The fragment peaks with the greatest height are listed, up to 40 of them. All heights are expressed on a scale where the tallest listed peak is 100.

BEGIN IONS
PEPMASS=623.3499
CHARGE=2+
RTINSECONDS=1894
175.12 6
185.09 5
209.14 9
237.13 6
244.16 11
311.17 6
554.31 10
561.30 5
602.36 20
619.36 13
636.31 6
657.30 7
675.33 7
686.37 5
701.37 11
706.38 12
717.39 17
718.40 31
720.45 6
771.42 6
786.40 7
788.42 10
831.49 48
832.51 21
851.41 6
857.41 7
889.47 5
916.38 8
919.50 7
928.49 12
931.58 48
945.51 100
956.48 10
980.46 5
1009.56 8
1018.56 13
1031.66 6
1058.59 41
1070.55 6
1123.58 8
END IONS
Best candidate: HVAFVFSTLPK
Confidence: 0.90
Alternatives: none found
PTMs: none
Chemical formula: C61H92N14O14
Mass error: -5.2 ppm
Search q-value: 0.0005
Protein match: NADH-ubiquinone oxidoreductase chain 2 (nad2, Q8LYW0)
Residues: 187-197
Peak labels: 244.16 = y2 | 1009.56 = y9 | 237.13 = b2 | 554.31 = b5 | 701.37 = b6 | 209.14 = a2

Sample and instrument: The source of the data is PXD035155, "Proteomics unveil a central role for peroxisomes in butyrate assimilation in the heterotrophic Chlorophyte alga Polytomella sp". The sample was sourced from Polytomella sp. SAG 198.80. Proteolysis was carried out with trypsin. Acquired on Q Exactive HF.